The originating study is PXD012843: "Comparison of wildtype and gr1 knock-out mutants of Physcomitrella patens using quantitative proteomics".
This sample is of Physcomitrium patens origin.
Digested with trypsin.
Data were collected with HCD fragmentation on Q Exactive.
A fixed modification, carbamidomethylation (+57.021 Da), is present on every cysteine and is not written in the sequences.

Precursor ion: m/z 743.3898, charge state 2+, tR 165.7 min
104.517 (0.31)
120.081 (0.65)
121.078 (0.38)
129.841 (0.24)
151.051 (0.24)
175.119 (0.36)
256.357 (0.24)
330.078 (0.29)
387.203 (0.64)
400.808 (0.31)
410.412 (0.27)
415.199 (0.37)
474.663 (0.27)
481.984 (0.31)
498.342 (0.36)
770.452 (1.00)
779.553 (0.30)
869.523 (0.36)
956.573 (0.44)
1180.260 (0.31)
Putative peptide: [-17.0265]-QGFVDSVGNTPLIR
How sure: 90%
Formula: C66H104N18O21
Error: +1.8 ppm
Matched intensity: 52%
Bonds covered: 5 of 13
Source protein: Cysteine synthase 1 (LOC112292369, A9TXJ4)
Precursor neutral mass: 1484.765 Da
Peak identities:
m/z 175.119: y1
m/z 498.342: y4
m/z 770.452: y7
m/z 869.523: y8
m/z 415.199: b4
m/z 151.051: b2-H2O
m/z 387.203: a4
m/z 120.081: imm(F)